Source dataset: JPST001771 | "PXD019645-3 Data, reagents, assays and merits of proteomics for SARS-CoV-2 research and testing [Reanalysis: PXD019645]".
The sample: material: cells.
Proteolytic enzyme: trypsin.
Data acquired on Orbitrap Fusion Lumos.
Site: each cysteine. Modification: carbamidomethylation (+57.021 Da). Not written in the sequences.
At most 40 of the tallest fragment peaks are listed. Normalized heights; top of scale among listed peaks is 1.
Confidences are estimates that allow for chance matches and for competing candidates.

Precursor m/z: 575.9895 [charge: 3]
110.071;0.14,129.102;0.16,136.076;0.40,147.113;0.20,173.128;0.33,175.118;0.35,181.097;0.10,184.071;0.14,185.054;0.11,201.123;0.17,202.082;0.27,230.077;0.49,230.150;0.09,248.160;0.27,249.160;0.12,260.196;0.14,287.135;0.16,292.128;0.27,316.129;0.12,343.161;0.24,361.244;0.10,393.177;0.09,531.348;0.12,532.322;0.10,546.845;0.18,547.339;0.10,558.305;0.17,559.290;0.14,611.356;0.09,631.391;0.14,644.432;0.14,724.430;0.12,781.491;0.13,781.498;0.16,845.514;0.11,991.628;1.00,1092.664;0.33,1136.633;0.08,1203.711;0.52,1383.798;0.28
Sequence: NDLYQTPLHLAVITK
Estimated probability: 0.99
Competing matches: none
PTMs: none | Precursor error: +0.3 ppm | Intensity explained: 64% | Precursor neutral mass: 1724.947 Da | Order taken from the database: N1-D2, Y4-Q5, P7-L8, A11-V12
Identified fragments:
991.628,y9
1203.711,y11-17
230.077,b2
136.076,imm Y
1383.798,y12
292.128,internal YQ
202.082,a2
248.160,y2
343.161,b3
147.113,y1
546.845,y10^2
129.102,y1-18
644.432,y6
631.391,internal PLHLAV
110.071,imm H
781.491,y7
531.348,y5
361.244,y3
532.322,internal PLHLA
393.177,internal YQT
230.150,y2-18